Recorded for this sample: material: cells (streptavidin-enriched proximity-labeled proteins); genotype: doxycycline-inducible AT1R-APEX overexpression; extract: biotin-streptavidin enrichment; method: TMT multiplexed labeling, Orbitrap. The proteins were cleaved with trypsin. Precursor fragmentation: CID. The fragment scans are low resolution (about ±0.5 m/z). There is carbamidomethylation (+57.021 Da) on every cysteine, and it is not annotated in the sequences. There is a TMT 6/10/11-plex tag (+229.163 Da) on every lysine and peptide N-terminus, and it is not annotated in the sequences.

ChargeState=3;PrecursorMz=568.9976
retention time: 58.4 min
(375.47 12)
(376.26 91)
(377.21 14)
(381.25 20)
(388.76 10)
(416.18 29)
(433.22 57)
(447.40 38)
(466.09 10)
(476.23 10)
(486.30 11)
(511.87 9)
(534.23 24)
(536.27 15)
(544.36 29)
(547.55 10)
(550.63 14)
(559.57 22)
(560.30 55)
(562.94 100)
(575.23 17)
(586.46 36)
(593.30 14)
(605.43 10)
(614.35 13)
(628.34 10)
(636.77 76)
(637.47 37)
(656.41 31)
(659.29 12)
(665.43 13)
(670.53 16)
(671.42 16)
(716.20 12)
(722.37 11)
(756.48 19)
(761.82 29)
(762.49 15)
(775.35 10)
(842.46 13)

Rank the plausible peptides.
  LDVATLEEATGK (firm)

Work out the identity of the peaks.
parent-H2O+++ 562.94
y1 376.26
b10++ 636.77
y2 433.22
b9++ 586.46
b11-H2O++ 656.41
y2-NH3 416.18
y3 534.23
y1 isotope 377.21
b11++ 665.43
b6 842.46
b7++ 486.30
y4 605.43
b4 628.34

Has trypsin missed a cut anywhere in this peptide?
None were missed.

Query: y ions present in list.
y1, y2, y3 and y4.

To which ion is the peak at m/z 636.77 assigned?
At m/z 636.77: b10++, corresponding to the first 10 residues (LDVATLEEAT), charge 2+.

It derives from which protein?
Ephrin type-A receptor 7 (EPHA7, Q15375), residues 530 to 541.